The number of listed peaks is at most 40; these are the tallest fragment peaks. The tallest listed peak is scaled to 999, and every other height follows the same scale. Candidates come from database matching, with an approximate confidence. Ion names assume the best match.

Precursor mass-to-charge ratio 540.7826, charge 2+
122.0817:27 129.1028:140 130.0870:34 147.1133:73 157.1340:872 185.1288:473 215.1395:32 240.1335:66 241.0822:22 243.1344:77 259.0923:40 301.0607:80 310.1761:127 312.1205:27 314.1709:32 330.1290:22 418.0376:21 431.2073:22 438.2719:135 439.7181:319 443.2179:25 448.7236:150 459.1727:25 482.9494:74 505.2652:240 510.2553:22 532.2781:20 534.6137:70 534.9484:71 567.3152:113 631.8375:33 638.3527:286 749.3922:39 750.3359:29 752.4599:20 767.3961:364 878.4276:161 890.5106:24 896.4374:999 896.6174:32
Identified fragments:
ion	m/z
y1+	147.11
y2+	310.18
y3+	438.27
y4+	567.32
y5+	638.35
y6+	767.40
y7+	896.44
y7++	448.72
y8++	505.27
b2+	185.13
b3+	314.17
b4+	443.22
y1-H2O+	129.10
y1-NH3+	130.09
y6-H2O+	749.39
y7-H2O+	878.43
y7-H2O++	439.72
a2+	157.13
internal-LE-CO	215.14
internal-EE-H2O	241.08
internal-LE	243.13
internal-EE	259.09
internal-EEA-H2O	312.12
internal-EEA	330.13
internal-EEAE	459.17
What it could be: {"ALEEAEKYK": "99%"}
Modifications: none; Elemental formula: C48H77N11O17; Monoisotopic mass: 1079.5499 Da; Share of listed intensity explained: 89%; Taxon: Homo sapiens; Order taken from the database: none

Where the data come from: The sample was prepared from Homo sapiens. The digesting enzyme was trypsin. Spectra were acquired by HCD fragmentation.